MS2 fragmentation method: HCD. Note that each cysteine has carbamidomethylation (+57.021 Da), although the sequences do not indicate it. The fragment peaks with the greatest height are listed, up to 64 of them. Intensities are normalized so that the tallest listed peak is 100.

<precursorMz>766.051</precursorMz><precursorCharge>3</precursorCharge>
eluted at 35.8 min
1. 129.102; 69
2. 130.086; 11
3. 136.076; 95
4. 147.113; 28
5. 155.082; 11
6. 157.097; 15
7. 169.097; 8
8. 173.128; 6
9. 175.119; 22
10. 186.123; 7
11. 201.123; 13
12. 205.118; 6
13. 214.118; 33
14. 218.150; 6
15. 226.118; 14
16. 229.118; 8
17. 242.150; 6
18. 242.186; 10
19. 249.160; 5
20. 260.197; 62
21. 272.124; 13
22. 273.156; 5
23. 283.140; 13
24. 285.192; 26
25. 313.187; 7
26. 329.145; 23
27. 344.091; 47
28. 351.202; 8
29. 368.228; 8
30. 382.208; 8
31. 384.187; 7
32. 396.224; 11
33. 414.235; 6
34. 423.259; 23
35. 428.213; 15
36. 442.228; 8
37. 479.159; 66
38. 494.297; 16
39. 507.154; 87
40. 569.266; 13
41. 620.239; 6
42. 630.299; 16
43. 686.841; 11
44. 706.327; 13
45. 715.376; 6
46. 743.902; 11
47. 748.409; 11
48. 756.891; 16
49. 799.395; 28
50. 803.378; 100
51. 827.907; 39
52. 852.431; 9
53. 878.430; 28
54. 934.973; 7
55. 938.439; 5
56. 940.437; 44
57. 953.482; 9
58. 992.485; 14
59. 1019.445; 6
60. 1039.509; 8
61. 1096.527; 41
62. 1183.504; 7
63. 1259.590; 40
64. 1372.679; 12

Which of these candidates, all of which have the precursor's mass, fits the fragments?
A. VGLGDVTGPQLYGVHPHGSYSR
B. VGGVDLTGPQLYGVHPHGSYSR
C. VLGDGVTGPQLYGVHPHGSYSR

It is B, VGGVDLTGPQLYGVHPHGSYSR. A count of matched b and y ions gives 16 for A, 20 for B and 15 for C.

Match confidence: 0.99
Labelled peaks:
803.378	y7
136.076	imm. Y
129.102	a2
940.437	y8
1096.527	y10
1259.590	y11
827.907	y15++
214.118	b3
799.395	y14++
878.430	y16++
285.192	a4
329.145	int(GGVD)
175.119	y1
630.299	y11++
428.213	b5
157.097	b2
226.118	int(PQ)
992.485	y18++
283.140	int(GPQ)
569.266	y5
272.124	int(GVD)
706.327	y6
201.123	int(DL-CO)
1372.679	y12
155.082	int(GP)
396.224	int(GPQL)
686.841	y12++
1039.509	y9
229.118	int(DL)
186.123	a3
934.973	y17++
313.187	b4
384.187	int(TGPQ)
242.150	int(QL)